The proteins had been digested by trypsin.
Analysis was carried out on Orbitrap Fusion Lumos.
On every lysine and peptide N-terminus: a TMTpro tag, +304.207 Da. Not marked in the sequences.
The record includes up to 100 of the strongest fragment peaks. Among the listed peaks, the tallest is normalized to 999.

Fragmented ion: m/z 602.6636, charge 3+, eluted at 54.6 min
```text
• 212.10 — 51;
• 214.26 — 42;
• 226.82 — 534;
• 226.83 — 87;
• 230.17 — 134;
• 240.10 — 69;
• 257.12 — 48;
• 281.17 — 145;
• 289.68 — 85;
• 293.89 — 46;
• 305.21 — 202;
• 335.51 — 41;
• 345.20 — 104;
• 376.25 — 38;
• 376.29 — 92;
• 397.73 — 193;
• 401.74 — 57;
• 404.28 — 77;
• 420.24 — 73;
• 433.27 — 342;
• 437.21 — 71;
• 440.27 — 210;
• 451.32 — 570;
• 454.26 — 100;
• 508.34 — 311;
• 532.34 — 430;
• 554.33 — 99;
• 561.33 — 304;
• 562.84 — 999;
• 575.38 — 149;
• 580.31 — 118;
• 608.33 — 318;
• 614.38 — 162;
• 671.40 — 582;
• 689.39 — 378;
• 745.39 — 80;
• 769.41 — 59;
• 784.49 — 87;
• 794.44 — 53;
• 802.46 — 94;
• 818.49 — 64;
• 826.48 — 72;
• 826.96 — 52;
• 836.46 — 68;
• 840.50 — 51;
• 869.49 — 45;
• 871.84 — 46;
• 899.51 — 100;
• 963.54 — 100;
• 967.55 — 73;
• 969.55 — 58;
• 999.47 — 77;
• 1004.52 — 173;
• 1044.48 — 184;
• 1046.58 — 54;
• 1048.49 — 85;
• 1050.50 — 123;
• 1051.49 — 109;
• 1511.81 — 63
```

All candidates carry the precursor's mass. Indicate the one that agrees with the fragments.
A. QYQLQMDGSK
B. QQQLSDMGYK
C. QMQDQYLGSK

Candidate B: QQQLSDMGYK. Matching b and y ions: 2 for A, 6 for B and 2 for C.

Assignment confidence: high, 99%
Matched peaks:
mz,ion
671.40,y3
451.32,y1
689.39,b3
433.27,b1
561.33,b2
305.21,cleaved tag
614.38,y2